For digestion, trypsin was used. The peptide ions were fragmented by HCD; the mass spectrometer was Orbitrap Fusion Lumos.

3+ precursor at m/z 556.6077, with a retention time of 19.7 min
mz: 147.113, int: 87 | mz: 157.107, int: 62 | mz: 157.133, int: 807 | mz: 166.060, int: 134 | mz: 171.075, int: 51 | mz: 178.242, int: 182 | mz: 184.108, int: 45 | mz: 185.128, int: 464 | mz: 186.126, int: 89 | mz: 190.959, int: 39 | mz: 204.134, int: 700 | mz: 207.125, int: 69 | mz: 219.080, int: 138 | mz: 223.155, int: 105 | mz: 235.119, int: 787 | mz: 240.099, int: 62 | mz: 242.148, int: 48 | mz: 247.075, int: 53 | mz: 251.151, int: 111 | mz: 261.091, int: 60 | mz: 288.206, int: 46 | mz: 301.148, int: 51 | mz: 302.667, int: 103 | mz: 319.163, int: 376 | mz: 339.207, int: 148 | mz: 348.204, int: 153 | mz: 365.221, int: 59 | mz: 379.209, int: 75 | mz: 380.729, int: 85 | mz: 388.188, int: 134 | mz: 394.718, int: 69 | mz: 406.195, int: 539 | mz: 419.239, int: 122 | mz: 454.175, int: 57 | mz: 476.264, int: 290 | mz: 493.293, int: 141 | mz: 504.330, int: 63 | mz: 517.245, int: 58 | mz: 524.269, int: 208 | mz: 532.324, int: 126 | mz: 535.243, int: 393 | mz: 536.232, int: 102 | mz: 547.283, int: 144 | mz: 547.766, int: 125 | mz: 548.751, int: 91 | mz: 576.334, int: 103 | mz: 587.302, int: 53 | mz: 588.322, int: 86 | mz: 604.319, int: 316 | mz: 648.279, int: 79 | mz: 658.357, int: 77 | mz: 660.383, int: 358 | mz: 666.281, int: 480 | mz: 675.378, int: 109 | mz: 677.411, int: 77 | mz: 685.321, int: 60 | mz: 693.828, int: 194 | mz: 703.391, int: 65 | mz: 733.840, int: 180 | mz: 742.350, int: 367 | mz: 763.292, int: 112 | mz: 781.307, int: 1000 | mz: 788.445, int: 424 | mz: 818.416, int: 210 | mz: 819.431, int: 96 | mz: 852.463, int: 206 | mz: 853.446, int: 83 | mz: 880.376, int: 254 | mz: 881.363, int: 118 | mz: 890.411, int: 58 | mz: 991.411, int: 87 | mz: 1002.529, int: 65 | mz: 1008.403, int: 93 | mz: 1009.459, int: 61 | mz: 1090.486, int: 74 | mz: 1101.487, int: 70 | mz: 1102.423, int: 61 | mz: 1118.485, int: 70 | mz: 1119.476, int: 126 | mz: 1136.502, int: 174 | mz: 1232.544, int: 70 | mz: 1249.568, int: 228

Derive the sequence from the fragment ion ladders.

The 3+ precursor at m/z 556.6077 corresponds to a neutral mass of 1666.801 Da.

The y series is read from the C-terminus and starts from water plus a proton (19.018):
y1 147.113: +128.095 = K
y2 204.134: +57.021 = G
y3 319.163: +115.029 = maybe D
y4 406.195: +87.032 = S
y5 535.243: +129.048 = E
y6 666.281: +131.038 = M
y7 781.307: +115.026 = D
y8 880.376: +99.069 = V
y10 1136.502: +256.126 = maybe Q + Q
y11 1249.568: +113.066 = L/I
Gap between the last y ion and the whole peptide (MH+): 418.24 = residues left unassigned

Starting from a proton (1.007), the b series reads from the N-terminus:
b2 185.128: +184.121 = a gap that could be A + L/I
b4 419.239: +234.111 = a gap that could be A + Y, or F + S, or H + P
b5 532.324: +113.085 = L/I
b6 660.383: +128.059 = Q
b7 788.445: +128.062 = Q
b9 1002.529: +214.084 = a gap that could be D + V

Partial sequence: <184.121><234.111>LQQVDMES<115.029>GK. L is written for L/I.

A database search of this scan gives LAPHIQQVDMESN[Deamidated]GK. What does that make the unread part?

- LA: calculated 184.121, observed 184.121
- PH: calculated 234.112, observed 234.111
- N[Deamidated]: calculated 115.027, observed 115.029
Total: 1666.798 Da calculated, 1666.801 Da from the precursor.

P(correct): 0.99
Matched peaks: 147.113 -> y1 +K, 204.134 -> y2 +G, 319.163 -> y3 +N[Deamidated], 406.195 -> y4 +S, 535.243 -> y5 +E, 666.281 -> y6 +M, 781.307 -> y7 +D, 880.376 -> y8 +V, 1136.502 -> y10 +QQ, 1249.568 -> y11 +I, 693.828 -> y12 2+ +H, 742.350 -> y13 2+ +P, 185.128 -> b2 +LA, 419.239 -> b4 +PH, 532.324 -> b5 +I, 660.383 -> b6 +Q, 788.445 -> b7 +Q, 394.718 -> b7 2+, 1002.529 -> b9 +VD, 186.126 -> y2-H2O, 388.188 -> y4-H2O, 763.292 -> y7-H2O, 991.411 -> y9-NH3, 1118.485 -> y10-H2O, 1119.476 -> y10-NH3, 1232.544 -> y11-NH3, 733.840 -> y13-NH3 2+, 157.133 -> a2, 504.330 -> a5, 207.125 -> int(PH-CO), 219.080 -> int(DM-CO), 223.155 -> int(HI-CO), 235.119 -> int(PH), 247.075 -> int(DM), 251.151 -> int(HI), 261.091 -> int(ME), 348.204 -> int(PHI), 379.209 -> int(HIQ), 476.264 -> int(PHIQ), 604.319 -> int(PHIQQ), 703.391 -> int(PHIQQV)